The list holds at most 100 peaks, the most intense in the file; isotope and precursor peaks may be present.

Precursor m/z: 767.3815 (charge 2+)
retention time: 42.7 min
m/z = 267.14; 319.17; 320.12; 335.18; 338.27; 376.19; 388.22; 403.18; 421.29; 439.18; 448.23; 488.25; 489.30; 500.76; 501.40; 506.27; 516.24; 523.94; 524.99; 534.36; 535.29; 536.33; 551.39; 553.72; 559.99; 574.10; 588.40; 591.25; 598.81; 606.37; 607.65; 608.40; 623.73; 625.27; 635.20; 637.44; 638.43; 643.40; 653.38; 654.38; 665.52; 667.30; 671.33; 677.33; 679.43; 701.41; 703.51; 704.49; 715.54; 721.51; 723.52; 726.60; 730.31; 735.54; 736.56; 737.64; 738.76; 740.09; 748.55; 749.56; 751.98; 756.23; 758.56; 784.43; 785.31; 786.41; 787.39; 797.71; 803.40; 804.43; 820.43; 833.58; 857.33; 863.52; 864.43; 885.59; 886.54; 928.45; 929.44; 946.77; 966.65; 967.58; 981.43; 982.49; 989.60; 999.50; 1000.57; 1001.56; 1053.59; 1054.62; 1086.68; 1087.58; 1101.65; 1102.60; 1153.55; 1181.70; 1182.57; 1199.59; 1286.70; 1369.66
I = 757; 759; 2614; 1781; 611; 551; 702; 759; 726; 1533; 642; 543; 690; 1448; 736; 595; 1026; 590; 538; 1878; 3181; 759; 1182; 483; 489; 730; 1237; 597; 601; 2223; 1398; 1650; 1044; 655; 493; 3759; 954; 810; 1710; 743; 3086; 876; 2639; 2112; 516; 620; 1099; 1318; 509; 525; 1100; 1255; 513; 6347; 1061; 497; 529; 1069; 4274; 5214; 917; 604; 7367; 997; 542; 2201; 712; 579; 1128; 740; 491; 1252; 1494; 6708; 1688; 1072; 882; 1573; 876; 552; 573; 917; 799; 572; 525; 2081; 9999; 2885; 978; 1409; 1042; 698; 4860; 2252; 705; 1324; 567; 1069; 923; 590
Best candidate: GFDLTHDAAASLSTK (0.99)
Formula: C66H104N18O24
Calculated mass: 1532.7471 Da
Precursor mass error: +0.9 ppm
Share of listed intensity explained: 55%
Backbone bonds with an ion: 12 of 14
Protein match: UDP-N-acetylenolpyruvoylglucosamine reductase (murB, A0A9X5LVL4)
Protein positions: 320-334
Organism: Cutibacterium granulosum
Measured neutral mass: 1532.748 Da
Order not fixed by the main ion series: G1-F2, T14-K15
Assigned peaks: 320.12 [b3] | 335.18 [y3] | 448.23 [y4] | 506.27 [a5] | 516.24 [b5-18] | 534.36 [b5] | 535.29 [y5] | 536.33 [y5+i] | 551.39 [y11^2] | 588.40 [y6-18] | 606.37 [y6] | 643.40 [a6] | 653.38 [b6-18] | 654.38 [b6-18+i] | 665.52 [y13^2] | 671.33 [b6] | 677.33 [y7] | 748.55 [y8] | 758.56 [precursor-18^2] | 786.41 [b7] | 787.39 [b7+i] | 857.33 [b8] | 863.52 [y9] | 864.43 [y9+i] | 928.45 [b9] | 929.44 [b9+i] | 981.43 [b10-18] | 999.50 [b10] | 1000.57 [y10] | 1001.56 [y10+i] | 1101.65 [y11] | 1102.60 [y11+i] | 1199.59 [b12] | 1286.70 [b13] | 1369.66 [b14-18]

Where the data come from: Biological source: Cutibacterium granulosum DSM 20700. enzyme=trypsin. MS instrument: Orbitrap Fusion Lumos | fragmentation: CID. Expect fragment mass errors of up to 0.5 m/z.